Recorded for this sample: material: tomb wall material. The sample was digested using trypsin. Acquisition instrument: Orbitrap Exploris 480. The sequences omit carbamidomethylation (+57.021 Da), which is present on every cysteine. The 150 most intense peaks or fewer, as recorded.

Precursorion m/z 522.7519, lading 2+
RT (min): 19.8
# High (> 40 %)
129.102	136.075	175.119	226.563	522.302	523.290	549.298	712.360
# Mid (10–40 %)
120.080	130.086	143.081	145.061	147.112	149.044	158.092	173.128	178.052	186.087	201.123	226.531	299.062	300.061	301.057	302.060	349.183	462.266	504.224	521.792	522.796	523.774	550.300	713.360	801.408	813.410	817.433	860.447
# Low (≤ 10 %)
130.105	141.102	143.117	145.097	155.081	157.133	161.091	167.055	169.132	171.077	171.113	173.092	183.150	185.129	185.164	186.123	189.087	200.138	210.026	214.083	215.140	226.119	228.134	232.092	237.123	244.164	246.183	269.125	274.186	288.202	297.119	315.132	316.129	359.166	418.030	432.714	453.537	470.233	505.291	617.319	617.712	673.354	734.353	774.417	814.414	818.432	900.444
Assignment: SGSTYSLSSR (0.99)
Modified residues: none | Monoisotopic mass: 1043.4884 Da | Intensity explained: 27% | Bonds covered: 7 of 9 | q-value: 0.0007 | Precursor neutral mass: 1043.489 Da
Peak assignments:
mz,ion
136.075,immonium Y
145.061,b2
158.092,y1-NH3
175.119,y1
214.083,b3-H2O
232.092,b3
315.132,b4-H2O
349.183,y3
462.266,y4
470.233,y9-H2O^2
549.298,y5
550.300,y5 iso1
712.360,y6
713.360,y6 iso1
813.410,y7
814.414,y7 iso1
900.444,y8